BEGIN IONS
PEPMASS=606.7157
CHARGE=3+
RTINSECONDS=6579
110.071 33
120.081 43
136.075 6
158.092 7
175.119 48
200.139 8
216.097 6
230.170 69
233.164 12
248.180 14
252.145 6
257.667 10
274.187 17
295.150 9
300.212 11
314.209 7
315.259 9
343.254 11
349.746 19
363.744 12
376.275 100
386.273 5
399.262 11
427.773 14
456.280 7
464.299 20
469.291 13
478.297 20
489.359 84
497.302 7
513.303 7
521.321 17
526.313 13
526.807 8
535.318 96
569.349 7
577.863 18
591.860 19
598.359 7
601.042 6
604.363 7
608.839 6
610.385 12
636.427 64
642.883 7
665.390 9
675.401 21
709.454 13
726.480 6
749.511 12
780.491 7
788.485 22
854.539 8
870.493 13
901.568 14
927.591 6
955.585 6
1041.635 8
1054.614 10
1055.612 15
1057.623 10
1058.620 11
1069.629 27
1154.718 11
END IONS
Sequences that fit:
1. [TMT6plex]-RQIVAGTNLFIK[TMT6plex] | confident, 99%
Modifications: a TMT 6/10/11-plex tag on the N-terminus and a TMT 6/10/11-plex tag on K12
Elemental formula: C78[13C]8H146N20[15N]2O20
Bond coverage: 11 of 11
Protein: Cystatin-B (Cstb, Q62426)
Protein's organism: Mus musculus
Stretches of unproven order: none
Annotation:
* 120.081 = F immonium
* 216.097 = int. TN
* 230.170 = whole tag
* 257.667 = b2++
* 314.209 = b3++
* 363.744 = b4++
* 376.275 = y1+
* 386.273 = b1+
* 399.262 = b5++
* 427.773 = b6++
* 469.291 = b7-H2O++
* 478.297 = b7++
* 489.359 = y2+
* 497.302 = b2-NH3+
* 526.313 = b8-H2O++
* 526.807 = b8-NH3++
* 535.318 = b8++
* 591.860 = b9++
* 601.042 = prec-NH3+++
* 610.385 = b3-NH3+
* 636.427 = y3+
* 665.390 = b10++
* 709.454 = b4-NH3+
* 726.480 = b4+
* 749.511 = y4+
* 780.491 = b5-NH3+
* 854.539 = b6+
* 927.591 = a7+
* 955.585 = b7+
* 1041.635 = a8+
* 1069.629 = b8+
Likely interfering peptide: [TMT6plex]-LFNAIIHR [z=2] - y1+ 175.119, b3+ 604.363, b4+ 675.401, b5+ 788.485, y7+ 870.493, b6+ 901.568

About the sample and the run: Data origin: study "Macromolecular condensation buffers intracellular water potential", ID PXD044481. Source species: Mus musculus. Recorded for this sample: material: primary lung fibroblasts; tmt channels: control, hypoosmotic, hyperosmotic, low temperature, high temperature (duplicates) mixed in one run. Proteins were proteolysed with trypsin. Mass spectrometer: Q Exactive. Fragmentation method: HCD.